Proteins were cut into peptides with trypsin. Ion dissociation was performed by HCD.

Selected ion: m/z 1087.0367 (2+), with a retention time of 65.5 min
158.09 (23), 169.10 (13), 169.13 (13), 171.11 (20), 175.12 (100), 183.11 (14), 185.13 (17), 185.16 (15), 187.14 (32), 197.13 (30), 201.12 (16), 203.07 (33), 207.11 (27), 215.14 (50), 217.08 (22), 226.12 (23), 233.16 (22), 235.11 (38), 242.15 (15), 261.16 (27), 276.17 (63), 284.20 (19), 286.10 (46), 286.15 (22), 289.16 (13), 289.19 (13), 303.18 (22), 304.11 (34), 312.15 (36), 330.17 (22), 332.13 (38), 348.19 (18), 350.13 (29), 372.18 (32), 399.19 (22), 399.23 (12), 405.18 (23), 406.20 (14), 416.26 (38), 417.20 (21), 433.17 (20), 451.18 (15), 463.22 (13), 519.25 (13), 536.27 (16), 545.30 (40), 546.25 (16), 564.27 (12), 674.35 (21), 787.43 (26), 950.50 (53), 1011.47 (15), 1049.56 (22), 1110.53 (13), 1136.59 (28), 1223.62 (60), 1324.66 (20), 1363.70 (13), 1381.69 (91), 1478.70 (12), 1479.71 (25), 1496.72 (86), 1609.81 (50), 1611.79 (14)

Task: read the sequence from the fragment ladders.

For precursor m/z 1087.0367 and charge 2+: neutral mass 2172.059 Da.

Stepping through the y ions from the C-terminus, beginning from water plus a proton (19.018):
y1 175.12: +156.10 = R
y2 303.18: +128.06 = Q
y3 416.26: +113.08 = L/I
y4 545.30: +129.04 = E
y5 674.35: +129.05 = E
y6 787.43: +113.08 = L/I
y7 950.50: +163.07 = Y
y8 1049.56: +99.06 = V
y9 1136.59: +87.03 = S
y10 1223.62: +87.03 = S
y11 1324.66: +101.04 = T
y12 1381.69: +57.03 = G
y13 1496.72: +115.03 = D
y14 1609.81: +113.09 = L/I
Last y -> MH+ (whole peptide): 563.26 = a stretch that the mass alone does not identify

Starting from a proton (1.007), the b series reads from the N-terminus:
b2 215.14: +214.13 = a gap (could be L/I + T, in either order)
b3 330.17: +115.03 = D
b4 417.20: +87.03 = S
b5 564.27: +147.07 = F

These steps get as far as (214.13 Da)DSFLDGTSSVYLEELQR, leaving the gaps open. Each L may be isoleucine.

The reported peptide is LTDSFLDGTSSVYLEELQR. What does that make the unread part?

214.13: LT, 214.132 by calculation
The whole peptide comes to 2172.059 Da, against 2172.059 measured.

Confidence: confident, 99%
Peak annotations: {"158.09": "y1-NH3", "175.12": "y1", "187.14": "a2", "197.13": "b2-H2O", "203.07": "int. DS", "207.11": "int. SF-CO", "215.14": "b2", "217.08": "int. TD", "233.16": "int. FL-CO", "235.11": "int. SF", "242.15": "int. LQ", "261.16": "int. FL", "286.10": "int. TDS-H2O", "286.15": "y2-NH3", "303.18": "y2", "304.11": "int. TDS", "312.15": "b3-H2O", "330.17": "b3", "332.13": "int. DSF-H2O", "348.19": "int. SFL", "350.13": "int. DSF", "372.18": "int. LEE", "399.19": "b4-H2O", "399.23": "y3-NH3", "406.20": "int. YLE", "416.26": "y3", "417.20": "b4", "451.18": "int. TDSF", "463.22": "int. DSFL", "536.27": "a5", "545.30": "y4", "546.25": "b5-H2O", "564.27": "b5", "674.35": "y5", "787.43": "y6", "950.50": "y7", "1049.56": "y8", "1136.59": "y9", "1223.62": "y10", "1324.66": "y11", "1363.70": "y12-H2O", "1381.69": "y12", "1478.70": "y13-H2O", "1479.71": "y13-NH3", "1496.72": "y13", "1609.81": "y14"}